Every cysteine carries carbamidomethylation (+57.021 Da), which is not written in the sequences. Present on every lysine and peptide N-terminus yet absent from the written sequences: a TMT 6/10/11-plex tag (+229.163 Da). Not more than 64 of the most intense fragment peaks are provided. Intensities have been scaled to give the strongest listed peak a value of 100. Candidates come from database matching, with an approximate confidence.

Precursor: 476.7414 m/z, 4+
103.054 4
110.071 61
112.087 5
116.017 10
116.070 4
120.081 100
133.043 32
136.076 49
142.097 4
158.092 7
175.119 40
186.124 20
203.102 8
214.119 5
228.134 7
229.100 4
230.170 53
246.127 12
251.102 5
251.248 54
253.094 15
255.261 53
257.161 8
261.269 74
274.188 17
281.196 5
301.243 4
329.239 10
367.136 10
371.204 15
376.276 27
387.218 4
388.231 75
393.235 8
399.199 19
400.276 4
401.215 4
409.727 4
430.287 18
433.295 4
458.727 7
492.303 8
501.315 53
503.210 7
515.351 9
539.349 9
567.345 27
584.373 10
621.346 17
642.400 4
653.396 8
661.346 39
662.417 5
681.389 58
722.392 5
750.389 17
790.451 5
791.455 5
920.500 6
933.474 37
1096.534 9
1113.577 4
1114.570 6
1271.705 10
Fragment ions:
- 175.119: y_1
- 274.188: y_2
- 388.231: y_3
- 501.315: y_4
- 661.346: y_5
- 329.239: b_1
- 430.287: b_2
- 567.345: b_3
- 681.389: b_4
- 409.727: b_5^2
- 933.474: b_6
- 1096.534: b_7
- 158.092: y_1-NH3
- 257.161: y_2-NH3
- 371.204: y_3-NH3
- 401.215: b_5-NH3^2
- 458.727: b_6-NH3^2
- 301.243: a_1
- 539.349: a_3
- 653.396: a_4
- 186.124: int(NV-CO)
- 214.119: int(NV)
- 228.134: int(IN)
- 253.094: int(HD)
- 367.136: int(NHD)
- 110.071: immonium H
- 112.087: immonium R-NH3
- 120.081: immonium F
- 133.043: immonium C(cam)
- 136.076: immonium Y
- 230.170: whole tag
Proposed peptide: VTHNHDYFCINVR
Reliability: 99%
Monoisotopic mass: 1902.9362 Da; Precursor error: +0.2 ppm; Matched intensity: 66%; Bonds covered: 12 of 12; Residues the ladder does not order: none

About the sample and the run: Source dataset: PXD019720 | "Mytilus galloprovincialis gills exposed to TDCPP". The sample was obtained from Mytilus galloprovincialis. Gill proteins extracted in urea/thiourea/CHAPS, pooled (4 gills), acetone-precipitated, reduced, alkylated, trypsin-digested, TMT6plex-labelled, high-pH reversed-phase fractionated (8 fractions); nanoLC-MS/MS on an LTQ Orbitrap Elite. Recorded for this sample: run type: fraction series; material: gills; mixed conditions: control, solvent control (acetone) and TDCPP 10 µg/L at 7 and 28 days; extract: high pH reversed-phase peptide fraction; fraction: fraction 5. Proteins were subjected to digestion with trypsin. MS used: LTQ Orbitrap Elite.